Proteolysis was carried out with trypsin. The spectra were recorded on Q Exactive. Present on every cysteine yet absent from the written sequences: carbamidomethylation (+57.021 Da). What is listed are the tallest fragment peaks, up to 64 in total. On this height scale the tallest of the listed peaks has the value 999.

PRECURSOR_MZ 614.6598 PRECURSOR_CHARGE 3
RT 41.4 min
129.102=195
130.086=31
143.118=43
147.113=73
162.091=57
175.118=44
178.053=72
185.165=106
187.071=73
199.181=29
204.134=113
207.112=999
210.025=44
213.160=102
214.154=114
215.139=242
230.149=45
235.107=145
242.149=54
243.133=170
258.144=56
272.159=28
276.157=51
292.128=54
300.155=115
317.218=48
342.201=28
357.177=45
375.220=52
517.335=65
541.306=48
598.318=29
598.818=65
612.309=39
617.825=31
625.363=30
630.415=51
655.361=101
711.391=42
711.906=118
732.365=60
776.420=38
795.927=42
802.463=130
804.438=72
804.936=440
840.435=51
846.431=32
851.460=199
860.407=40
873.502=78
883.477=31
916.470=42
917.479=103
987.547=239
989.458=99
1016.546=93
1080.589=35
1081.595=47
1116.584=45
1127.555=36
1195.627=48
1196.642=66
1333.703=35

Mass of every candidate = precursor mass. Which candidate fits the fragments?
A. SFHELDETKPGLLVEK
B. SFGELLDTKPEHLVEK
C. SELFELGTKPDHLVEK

B.

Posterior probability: 99%
Interpreted peaks: 147.113 is y1, 276.157 is y2, 375.220 is y3, 625.363 is y5, 851.460 is y7, 1080.589 is y9, 1195.627 is y10, 598.318 is y10 2+, 711.391 is y12 2+, 804.438 is y14 2+, 235.107 is b2, 292.128 is b3, 129.102 is y1-H2O, 130.086 is y1-NH3, 258.144 is y2-H2O, 795.927 is y14-NH3 2+, 207.112 is a2, 300.155 is int GEL, 342.201 is int LLD, 1081.595 is y9 isotope